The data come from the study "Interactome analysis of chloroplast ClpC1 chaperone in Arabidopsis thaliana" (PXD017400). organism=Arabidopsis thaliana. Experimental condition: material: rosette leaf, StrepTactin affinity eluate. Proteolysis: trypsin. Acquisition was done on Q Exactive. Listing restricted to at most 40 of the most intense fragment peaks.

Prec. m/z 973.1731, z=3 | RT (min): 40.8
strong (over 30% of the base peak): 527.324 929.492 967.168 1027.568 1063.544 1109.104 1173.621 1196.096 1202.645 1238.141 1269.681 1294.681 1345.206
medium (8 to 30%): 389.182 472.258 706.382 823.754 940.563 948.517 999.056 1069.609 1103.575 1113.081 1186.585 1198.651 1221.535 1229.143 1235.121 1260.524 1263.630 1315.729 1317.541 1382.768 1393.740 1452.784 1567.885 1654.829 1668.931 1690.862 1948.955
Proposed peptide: MPTLEEYGTNLTK[Carbamidomethyl]LAEEGKLDPVVGR
ID confidence: 0.90
Mods: carbamidomethylation on K13
Chemical formula: C127H209N33O43S
Calculated mass: 2916.4903 Da
Explained intensity: 60%
Bonds covered: 16 of 25
Observed mass: 2916.497 Da
Explained peaks:
y25+++	929.492
y9	940.563
precursor-H2O+++	967.168
y18++	999.056
y19++	1027.568
y10	1069.609
y20++	1109.104
y21++	1173.621
b21++	1196.096
y11	1198.651
y22-H2O++	1229.143
y22++	1238.141
y12	1269.681
y23++	1294.681
y24++	1345.206
y13	1382.768
y25++	1393.740
y14	1567.885
y15	1668.931